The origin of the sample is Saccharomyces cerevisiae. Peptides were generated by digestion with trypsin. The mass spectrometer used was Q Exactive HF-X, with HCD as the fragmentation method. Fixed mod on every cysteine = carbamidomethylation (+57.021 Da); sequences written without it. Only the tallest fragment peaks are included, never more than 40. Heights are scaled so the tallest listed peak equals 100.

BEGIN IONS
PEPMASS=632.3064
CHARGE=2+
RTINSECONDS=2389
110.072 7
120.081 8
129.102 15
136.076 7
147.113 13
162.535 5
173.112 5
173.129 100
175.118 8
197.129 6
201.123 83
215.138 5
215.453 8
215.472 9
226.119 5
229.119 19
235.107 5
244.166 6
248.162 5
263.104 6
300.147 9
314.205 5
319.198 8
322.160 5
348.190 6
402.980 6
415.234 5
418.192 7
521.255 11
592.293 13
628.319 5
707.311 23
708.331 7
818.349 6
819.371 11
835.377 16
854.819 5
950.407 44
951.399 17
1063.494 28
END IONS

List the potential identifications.
SLLDQDASDATK
Estimated probability: 0.99

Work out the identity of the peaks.
129.102 is y1-18, 147.113 is y1, 173.129 is a2, 201.123 is b2, 229.119 is int(LD), 248.162 is y2, 314.205 is b3, 319.198 is y3, 418.192 is y8^2+, 521.255 is y5, 592.293 is y6, 707.311 is y7, 818.349 is y8-17, 835.377 is y8, 950.407 is y9, 1063.494 is y10